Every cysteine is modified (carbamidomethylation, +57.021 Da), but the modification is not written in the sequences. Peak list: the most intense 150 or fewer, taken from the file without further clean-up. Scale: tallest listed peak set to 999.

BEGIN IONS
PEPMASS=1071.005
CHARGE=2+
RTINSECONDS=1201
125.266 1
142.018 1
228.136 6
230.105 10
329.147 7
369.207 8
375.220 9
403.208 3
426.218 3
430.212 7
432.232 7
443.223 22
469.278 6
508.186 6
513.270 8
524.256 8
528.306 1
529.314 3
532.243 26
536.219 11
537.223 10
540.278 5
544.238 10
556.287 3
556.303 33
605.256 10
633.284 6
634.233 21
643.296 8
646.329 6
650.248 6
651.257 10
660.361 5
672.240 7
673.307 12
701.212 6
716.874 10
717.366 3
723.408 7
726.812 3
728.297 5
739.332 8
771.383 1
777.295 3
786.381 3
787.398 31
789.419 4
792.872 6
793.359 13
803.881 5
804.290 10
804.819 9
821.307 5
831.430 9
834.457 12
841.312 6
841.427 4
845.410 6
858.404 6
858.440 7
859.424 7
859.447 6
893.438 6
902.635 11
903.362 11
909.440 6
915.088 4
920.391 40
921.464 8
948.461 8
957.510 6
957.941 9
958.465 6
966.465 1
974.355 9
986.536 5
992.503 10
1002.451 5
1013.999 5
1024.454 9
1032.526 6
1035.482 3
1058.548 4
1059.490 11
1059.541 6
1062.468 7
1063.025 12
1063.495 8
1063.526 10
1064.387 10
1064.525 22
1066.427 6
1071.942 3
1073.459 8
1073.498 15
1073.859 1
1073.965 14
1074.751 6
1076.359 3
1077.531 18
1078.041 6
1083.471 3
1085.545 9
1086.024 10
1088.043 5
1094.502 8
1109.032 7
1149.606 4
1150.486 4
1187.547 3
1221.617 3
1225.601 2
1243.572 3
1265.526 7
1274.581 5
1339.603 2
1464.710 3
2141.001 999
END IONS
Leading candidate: PMSGYNGNVYTVAAALENNR
Estimated probability: 0.60
Ions assigned:
403.208: y3+
532.243: y4+
536.219: b5+
650.248: b6+
787.398: y7+
804.290: b8-NH3+
841.427: y8-NH3+
858.440: y8+
859.447: y8+ 13C
903.362: b9-NH3+
920.391: b9+
948.461: y18-NH3++
957.510: y9+
1058.548: y10+
1066.427: b10-NH3+
1083.471: b10+
1221.617: y11+
2141.001: parent+

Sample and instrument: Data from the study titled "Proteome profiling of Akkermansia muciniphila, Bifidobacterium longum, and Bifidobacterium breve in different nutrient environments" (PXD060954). In terms of species, the sample is from Akkermansia muciniphila ATCC BAA-835. Peptides were generated by digestion with trypsin. Acquired on timsTOF Pro.